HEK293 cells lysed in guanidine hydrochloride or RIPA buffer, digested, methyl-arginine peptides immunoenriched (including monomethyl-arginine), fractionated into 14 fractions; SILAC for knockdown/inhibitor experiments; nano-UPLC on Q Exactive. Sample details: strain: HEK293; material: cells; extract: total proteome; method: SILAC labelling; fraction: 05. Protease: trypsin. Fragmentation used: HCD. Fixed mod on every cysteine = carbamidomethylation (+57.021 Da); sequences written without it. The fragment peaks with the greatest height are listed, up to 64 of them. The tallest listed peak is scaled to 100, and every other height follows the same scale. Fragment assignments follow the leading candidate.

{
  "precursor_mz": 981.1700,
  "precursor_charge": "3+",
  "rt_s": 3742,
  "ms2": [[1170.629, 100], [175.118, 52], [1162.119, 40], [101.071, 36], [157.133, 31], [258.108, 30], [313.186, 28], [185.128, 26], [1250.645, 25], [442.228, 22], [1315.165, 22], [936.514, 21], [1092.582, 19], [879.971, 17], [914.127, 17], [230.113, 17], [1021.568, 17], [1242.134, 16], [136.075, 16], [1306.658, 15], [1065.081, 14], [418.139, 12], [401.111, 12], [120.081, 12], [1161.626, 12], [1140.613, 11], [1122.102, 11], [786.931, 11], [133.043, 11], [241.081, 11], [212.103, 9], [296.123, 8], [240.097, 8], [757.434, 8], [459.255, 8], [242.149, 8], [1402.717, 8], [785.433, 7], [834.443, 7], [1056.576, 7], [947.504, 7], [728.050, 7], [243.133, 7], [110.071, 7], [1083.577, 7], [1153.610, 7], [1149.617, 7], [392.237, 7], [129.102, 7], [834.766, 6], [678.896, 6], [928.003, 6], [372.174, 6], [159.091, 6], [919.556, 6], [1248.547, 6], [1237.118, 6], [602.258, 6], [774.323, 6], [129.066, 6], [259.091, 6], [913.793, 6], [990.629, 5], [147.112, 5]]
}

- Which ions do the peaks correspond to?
  y_20 2+ = 1170.63, y_1 = 175.12, y_20-NH3 2+ = 1162.12, Imm-Q = 101.07, a_2 = 157.13, int. QE = 258.11, b_3 = 313.19, b_2 = 185.13, y_21 2+ = 1250.65, b_4 = 442.23, y_22 2+ = 1315.17, y_15 2+ = 936.51, y_14 2+ = 879.97, int. QE-CO = 230.11, y_17 2+ = 1021.57, y_22-NH3 2+ = 1306.66, y_18 2+ = 1065.08, int. QEC = 418.14, Imm-F = 120.08, y_20-H2O 2+ = 1161.63, y_19 2+ = 1122.10, y_13 2+ = 786.93, Imm-C(cam) = 133.04, int. PN = 212.10, int. QE-H2O = 240.10, int. LQ = 242.15, y_18-NH3 2+ = 1056.58, int. LE = 243.13, y_6 2+ = 392.24, y_11 2+ = 678.90, y_15-NH3 2+ = 928.00, Imm-W = 159.09, b_5 = 602.26

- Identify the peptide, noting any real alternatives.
  1) ALQECPNSGILWSEAIFLEARPQRR | near certain, 99%

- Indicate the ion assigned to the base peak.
  The peak at m/z 1170.629 comes from y_20 2+, that is, the last 20 residues (PNSGILWSEAIFLEARPQRR), charge 2+.

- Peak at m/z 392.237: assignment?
  The identity of the m/z 392.237 peak is y_6 2+: the last 6 residues (ARPQRR), charge 2+.

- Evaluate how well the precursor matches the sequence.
  Computed m/z 981.1749, giving -5.0 ppm error.

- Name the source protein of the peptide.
  Pre-mRNA-processing factor 6 (PRPF6, O94906), residues 803 to 827.